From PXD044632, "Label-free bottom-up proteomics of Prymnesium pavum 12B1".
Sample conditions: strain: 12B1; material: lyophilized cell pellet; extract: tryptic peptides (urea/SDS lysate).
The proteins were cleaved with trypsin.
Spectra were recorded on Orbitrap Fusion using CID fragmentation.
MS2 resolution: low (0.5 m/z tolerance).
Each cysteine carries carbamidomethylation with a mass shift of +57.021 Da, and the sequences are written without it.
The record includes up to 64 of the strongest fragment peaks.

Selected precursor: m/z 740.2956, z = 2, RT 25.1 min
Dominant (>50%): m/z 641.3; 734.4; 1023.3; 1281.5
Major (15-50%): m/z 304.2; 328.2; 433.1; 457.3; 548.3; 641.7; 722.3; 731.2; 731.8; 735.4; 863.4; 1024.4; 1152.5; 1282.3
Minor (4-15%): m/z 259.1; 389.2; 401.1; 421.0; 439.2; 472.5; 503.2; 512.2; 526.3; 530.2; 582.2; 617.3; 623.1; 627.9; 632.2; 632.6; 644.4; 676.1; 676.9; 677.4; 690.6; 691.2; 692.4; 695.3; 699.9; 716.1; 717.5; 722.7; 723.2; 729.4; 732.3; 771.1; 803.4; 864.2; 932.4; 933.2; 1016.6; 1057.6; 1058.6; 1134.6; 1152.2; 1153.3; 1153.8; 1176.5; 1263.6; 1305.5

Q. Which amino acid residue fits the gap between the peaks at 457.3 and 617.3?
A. Spacing 160.0 -> cysteine (C) with carbamidomethylation, residue mass 160.0.

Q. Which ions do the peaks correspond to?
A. {"734.4": "y6", "1281.5": "y10", "1023.3": "y8", "641.3": "y10++", "548.3": "y4", "863.4": "y7", "1152.5": "y9", "328.2": "b3", "1024.4": "y8 M+1", "1282.3": "y10 M+1", "731.2": "precursor-H2O++", "433.1": "y3", "304.2": "y2", "457.3": "b4", "735.4": "y6 M+1", "677.4": "y5", "691.2": "y11++", "617.3": "b5", "1153.3": "y9 M+1", "932.4": "b8", "1305.5": "b11", "512.2": "y8++", "439.2": "b4-H2O", "530.2": "y4-H2O", "933.2": "b8 M+1", "1263.6": "y10-H2O", "864.2": "y7 M+1", "503.2": "y8-H2O++", "803.4": "b7", "1176.5": "b10"}

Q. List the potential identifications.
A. VVEECEGEDEER
Estimated confidence: 99%

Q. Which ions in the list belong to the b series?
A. b3, b4, b5, b7, b8, b10 and b11.

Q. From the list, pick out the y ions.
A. y2, y3, y4, y5, y6, y7, y8, y9, y10 and y11.

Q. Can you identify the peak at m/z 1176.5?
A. That peak, m/z 1176.5, is b10: the first 10 residues (VVEECEGEDE), charge 1+.